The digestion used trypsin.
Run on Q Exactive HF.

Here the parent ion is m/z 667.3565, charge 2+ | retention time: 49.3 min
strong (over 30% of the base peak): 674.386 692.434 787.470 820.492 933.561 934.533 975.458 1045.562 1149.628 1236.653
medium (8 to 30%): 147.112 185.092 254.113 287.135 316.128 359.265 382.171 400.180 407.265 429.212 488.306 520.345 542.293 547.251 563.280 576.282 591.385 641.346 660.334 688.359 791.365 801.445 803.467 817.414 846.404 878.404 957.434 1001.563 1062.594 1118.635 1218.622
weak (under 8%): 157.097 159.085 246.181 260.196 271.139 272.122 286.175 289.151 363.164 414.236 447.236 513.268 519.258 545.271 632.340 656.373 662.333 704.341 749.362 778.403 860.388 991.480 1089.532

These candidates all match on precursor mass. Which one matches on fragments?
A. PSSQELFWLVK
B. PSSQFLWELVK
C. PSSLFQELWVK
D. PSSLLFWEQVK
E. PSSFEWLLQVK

PSSQFLWELVK, listed as B.

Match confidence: 0.90
Peaks accounted for: y1 +K 147.112, y2 +V 246.181, y3 +L 359.265, y4 +E 488.306, y5 +W 674.386, y6 +L 787.470, y7 +F 934.533, y8 +Q 1062.594, y9 +S 1149.628, y10 +S 1236.653, b2 +PS 185.092, b3 +S 272.122, b4 +Q 400.180, b5 +F 547.251, b6 +L 660.334, b8 +WE 975.458, y5-H2O 656.373, y8-NH3 1045.562, b3-H2O 254.113, b4-H2O 382.171, a2 157.097, a5 519.258, a6 632.340, int WE 316.128, int SQF 363.164, int LWE 429.212, int FLW 447.236, int LWEL 542.293, int FLWE 576.282